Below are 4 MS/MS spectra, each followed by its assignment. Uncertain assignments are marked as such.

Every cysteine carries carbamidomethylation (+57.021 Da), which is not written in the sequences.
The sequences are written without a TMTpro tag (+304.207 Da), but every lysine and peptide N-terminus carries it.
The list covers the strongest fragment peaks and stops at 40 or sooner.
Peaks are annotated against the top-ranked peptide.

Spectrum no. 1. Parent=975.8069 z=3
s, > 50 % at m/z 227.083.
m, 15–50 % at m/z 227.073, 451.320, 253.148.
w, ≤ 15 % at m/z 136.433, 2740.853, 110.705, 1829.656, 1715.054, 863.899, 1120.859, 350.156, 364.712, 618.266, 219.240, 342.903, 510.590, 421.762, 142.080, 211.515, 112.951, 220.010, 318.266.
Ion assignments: y1 (451.320) | y11^2+ (863.899)
Putative IDs:
1. EAFSLAEFCEEEEEERQGK, probability 60%
2. other, probability 40%

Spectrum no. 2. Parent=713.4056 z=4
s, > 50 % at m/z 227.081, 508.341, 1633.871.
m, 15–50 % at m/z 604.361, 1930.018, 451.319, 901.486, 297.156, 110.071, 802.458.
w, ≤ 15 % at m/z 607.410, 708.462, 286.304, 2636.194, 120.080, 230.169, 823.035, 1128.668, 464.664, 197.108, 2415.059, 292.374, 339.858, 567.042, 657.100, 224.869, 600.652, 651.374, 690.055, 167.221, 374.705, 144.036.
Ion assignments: y1 (451.319) | y2 (508.341) | y3 (607.410) | y4 (708.462) | b3 (604.361) | b5 (802.458) | int. QPA (297.156) | imm(H) (110.071) | imm(F) (120.080)
Putative IDs:
1. ADLPTLGFTHFQPAQLTTVGK, probability 90%
Monoisotopic mass: 2849.5937 Da
Backbone bonds with an ion: 6 of 20
Source protein: Adenylosuccinate lyase (Adsl, A6HSY1)

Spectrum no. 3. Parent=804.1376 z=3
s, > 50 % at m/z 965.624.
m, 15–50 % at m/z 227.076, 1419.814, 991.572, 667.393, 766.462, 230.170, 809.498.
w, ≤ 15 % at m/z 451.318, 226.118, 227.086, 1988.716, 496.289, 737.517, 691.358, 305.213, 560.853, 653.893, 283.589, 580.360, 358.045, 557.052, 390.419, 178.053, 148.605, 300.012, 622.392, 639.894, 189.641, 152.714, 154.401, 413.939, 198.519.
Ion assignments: y1 (451.318) | y2 (580.360) | y3 (667.393) | y4 (766.462) | y6 (991.572) | y6^2+ (496.289) | b1 (737.517) | b3 (965.624) | b7 (1419.814) | int. PQ (226.118) | tag ion (305.213)
Putative IDs:
1. KLDPGWNPQVSEK, probability 95%
Monoisotopic mass: 2409.3838 Da
Backbone bonds with an ion: 7 of 12
Source protein: Acyl-CoA-binding domain-containing protein 6 (Acbd6, Q5RJK8)

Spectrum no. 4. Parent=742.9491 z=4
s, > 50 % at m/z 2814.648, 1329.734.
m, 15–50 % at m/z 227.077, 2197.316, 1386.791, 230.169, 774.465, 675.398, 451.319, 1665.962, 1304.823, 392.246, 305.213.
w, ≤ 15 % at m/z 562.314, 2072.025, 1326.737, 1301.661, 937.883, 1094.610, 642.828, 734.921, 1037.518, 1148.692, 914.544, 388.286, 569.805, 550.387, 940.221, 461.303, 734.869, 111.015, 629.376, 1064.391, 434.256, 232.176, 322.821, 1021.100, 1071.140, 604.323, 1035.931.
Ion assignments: y1 (451.319) | y9 (1665.962) | b1 (434.256) | b2 (562.314) | b3 (675.398) | b4 (774.465) | tag ion (305.213)
Putative IDs:
1. EQIVPKPEEEVAQKK, probability 90%
Monoisotopic mass: 2967.7751 Da
Backbone bonds with an ion: 6 of 14

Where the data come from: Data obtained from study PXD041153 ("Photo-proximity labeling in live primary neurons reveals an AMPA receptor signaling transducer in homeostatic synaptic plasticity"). Species: Rattus norvegicus. Antibody-directed photo-proximity biotinylation in live neurons, streptavidin enrichment, digestion, TMT labelling and fractionation; nanoLC C18 120 min gradient on Orbitrap Exploris 480 with FAIMS (-50/-57/-64 V), positive DDA, HCD. Cleaved with trypsin. The measurements were made on Orbitrap Exploris 480. Where isotope peaks gave a fragment's charge, it was converted to its singly charged m/z.